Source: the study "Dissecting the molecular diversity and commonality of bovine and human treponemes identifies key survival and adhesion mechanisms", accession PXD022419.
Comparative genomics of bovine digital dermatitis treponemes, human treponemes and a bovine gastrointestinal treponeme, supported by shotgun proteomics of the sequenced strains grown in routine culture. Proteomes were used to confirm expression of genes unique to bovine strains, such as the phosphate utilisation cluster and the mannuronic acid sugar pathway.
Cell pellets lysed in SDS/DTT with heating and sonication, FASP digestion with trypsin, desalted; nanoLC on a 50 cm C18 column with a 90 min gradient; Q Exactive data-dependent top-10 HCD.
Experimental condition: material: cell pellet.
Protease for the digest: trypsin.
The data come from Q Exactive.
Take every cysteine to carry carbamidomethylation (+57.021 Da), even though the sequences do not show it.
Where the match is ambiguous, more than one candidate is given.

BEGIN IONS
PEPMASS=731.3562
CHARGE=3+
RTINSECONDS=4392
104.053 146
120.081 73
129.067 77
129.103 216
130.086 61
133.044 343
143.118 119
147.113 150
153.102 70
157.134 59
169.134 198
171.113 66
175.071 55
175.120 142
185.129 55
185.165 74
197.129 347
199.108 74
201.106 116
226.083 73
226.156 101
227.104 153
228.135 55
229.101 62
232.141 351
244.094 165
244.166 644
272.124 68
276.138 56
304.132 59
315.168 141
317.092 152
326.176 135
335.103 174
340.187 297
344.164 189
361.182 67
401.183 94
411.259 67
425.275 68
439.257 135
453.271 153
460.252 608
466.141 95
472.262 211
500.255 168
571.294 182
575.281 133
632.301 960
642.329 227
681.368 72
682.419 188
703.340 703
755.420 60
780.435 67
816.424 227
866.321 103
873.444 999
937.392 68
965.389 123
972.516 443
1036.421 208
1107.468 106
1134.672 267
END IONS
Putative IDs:
#1 SSCMPVM(ox)GVAAIVGLAGDVEGR | fairly high, 95%
#2 SSCM(ox)PVMGVAAIVGLAGDVEGR | very low, 5%
These differ only in where the modification sits.
Modifications: oxidation on M7
Chemical formula: C90H154N26O31S3
Theoretical neutral mass: 2191.0435 Da
Precursor error: +1.5 ppm
Bond coverage: 17 of 21
Source protein: Chemotaxis protein CheX (cheX, A0A0B7GUY3)
Residues: 34-55
Measured neutral mass: 2191.047 Da
Stretches of unproven order: P5-G8
Assigned peaks under the best match: 104.053 is Imm-M; 129.067 is int(AG); 133.044 is Imm-C(cam); 143.118 is int(VA-CO); 157.134 is int(AI-CO); 169.134 is int(PV-CO); 171.113 is int(VA); 175.071 is b2; 175.120 is y1; 185.129 is int(AI); 197.129 is int(PV); 201.106 is int(MP-CO); 228.135 is int(GVA); 229.101 is int(MP); 232.141 is y2; 244.094 is int(AGD); 272.124 is int(GDV); 304.132 is int(VM(ox)G); 317.092 is b3-H2O; 335.103 is b3; 344.164 is int(PVM(ox)); 361.182 is y3; 401.183 is int(PVM(ox)G); 460.252 is y4; 466.141 is b4; 500.255 is int(PVM(ox)GV); 571.294 is int(PVM(ox)GVA); 575.281 is y5; 632.301 is y6; 703.340 is y7; 816.424 is y8; 866.321 is b8; 873.444 is y9; 937.392 is a9; 965.389 is b9; 972.516 is y10; 1036.421 is b10; 1107.468 is b11